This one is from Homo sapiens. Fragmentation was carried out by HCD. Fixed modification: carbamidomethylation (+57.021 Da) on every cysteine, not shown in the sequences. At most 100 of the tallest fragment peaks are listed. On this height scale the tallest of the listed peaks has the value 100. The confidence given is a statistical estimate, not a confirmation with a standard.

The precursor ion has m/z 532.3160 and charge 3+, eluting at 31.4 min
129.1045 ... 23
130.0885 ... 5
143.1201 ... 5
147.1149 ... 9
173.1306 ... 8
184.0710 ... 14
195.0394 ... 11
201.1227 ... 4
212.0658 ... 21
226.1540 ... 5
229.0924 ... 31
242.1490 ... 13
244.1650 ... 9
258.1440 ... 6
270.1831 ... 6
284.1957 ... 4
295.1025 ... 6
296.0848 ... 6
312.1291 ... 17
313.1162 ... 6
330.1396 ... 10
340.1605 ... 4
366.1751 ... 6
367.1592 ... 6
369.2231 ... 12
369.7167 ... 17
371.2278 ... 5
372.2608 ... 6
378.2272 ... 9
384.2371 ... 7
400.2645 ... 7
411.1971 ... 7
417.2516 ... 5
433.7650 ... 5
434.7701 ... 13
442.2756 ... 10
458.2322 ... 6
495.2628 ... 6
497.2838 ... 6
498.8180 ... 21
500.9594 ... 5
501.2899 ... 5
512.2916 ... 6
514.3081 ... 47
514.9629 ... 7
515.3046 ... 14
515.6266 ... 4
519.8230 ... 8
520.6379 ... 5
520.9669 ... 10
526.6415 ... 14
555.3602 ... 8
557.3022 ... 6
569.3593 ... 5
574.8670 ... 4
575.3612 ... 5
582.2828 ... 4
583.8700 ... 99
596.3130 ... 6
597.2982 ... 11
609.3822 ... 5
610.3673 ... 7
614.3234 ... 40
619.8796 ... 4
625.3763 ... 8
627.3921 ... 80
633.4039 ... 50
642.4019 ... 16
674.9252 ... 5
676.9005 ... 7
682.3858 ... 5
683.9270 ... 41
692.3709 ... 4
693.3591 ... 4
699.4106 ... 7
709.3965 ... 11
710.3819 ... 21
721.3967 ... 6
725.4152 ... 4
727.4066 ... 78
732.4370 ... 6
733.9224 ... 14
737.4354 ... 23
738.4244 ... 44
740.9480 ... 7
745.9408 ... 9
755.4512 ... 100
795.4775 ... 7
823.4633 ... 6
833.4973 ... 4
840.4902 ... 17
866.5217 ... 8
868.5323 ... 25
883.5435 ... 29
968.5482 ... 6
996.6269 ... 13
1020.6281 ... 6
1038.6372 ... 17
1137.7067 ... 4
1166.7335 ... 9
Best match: KNNTVGLIQLNRPK (99%)
Formula: C69H123N23O20
Explained intensity: 55%
Backbone bonds with an ion: 12 of 13
From protein: Enoyl-CoA hydratase, mitochondrial (ECHS1, P30084)
Residues: 43-56
Observed mass: 1593.926 Da
Order not shown by the fragments: P13-K14
Fragment assignments: y2 at 244.1650, y3 at 400.2645, y4 at 514.3081, y5 at 627.3921, y6 at 755.4512, y6²⁺ at 378.2272, y7 at 868.5323, y7²⁺ at 434.7701, y9 at 1038.6372, y9²⁺ at 519.8230, y10 at 1137.7067, y10²⁺ at 569.3593, y11²⁺ at 619.8796, y12²⁺ at 676.9005, y13²⁺ at 733.9224, b4 at 458.2322, b5 at 557.3022, b6 at 614.3234, b7 at 727.4066, b8 at 840.4902, b9 at 968.5482, y2-H2O at 226.1540, y4-NH3 at 497.2838, y5-NH3 at 610.3673, y6-NH3 at 738.4244, y6-NH3²⁺ at 369.7167, y13-NH3²⁺ at 725.4152, b3-NH3 at 340.1605, b6-H2O at 596.3130, b6-NH3 at 597.2982, b7-H2O at 709.3965, b7-NH3 at 710.3819, b8-NH3 at 823.4633, a7 at 699.4106, precursor-NH3³⁺ at 526.6415, internal TV at 201.1227, internal NN at 229.0924, internal IQ at 242.1490, internal TVG at 258.1440, internal GLI at 284.1957, internal NNT-H2O at 312.1291, internal NNT at 330.1396, internal TVGL at 371.2278, internal LNR at 384.2371, internal QLNR at 512.2916